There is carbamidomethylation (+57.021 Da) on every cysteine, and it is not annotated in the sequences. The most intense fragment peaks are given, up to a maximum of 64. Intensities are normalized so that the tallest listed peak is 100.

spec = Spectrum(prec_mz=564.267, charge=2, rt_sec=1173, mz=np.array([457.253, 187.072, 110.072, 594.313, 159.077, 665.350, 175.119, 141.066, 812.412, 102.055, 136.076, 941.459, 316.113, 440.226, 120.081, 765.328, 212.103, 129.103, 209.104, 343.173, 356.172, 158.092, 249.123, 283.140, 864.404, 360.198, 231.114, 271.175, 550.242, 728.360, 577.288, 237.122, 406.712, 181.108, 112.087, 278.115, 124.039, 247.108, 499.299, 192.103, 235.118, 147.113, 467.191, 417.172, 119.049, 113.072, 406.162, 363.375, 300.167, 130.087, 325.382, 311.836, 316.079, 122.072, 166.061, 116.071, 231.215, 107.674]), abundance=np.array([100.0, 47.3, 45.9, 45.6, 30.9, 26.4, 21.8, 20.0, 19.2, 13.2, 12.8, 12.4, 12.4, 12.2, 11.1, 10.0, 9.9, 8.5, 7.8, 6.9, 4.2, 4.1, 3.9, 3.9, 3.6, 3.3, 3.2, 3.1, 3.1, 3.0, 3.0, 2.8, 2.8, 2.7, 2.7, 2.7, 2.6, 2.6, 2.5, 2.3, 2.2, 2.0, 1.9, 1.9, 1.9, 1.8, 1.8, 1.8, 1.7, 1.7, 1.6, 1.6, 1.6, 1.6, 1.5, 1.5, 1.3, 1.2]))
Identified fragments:
y4 457.253
b2 187.072
imm H 110.072
y5 594.313
a2 159.077
y6 665.350
y1 175.119
y7 812.412
imm E 102.055
y8 941.459
b3 316.113
y4-NH3 440.226
imm F 120.081
int. PN 212.103
int. AH 209.104
y3-NH3 343.173
int. FAH 356.172
y1-NH3 158.092
int. PNA 283.140
y3 360.198
y5-NH3 577.288
y7²⁺ 406.712
int. AH-CO 181.108
imm R-NH3 112.087
int. HP 235.118
int. EEF 406.162
Match: GEEFAHPNAR
Assignment confidence: 99%
PTMs: none; Molecular formula: C48H70N16O16; Monoisotopic mass: 1126.5156 Da; Matched intensity: 80%; Cleavages seen: 7 of 9; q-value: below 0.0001

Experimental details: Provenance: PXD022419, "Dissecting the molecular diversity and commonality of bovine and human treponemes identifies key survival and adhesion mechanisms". Sample conditions: material: cell pellet. The protein sample was treated with trypsin for digestion. MS instrument: Q Exactive.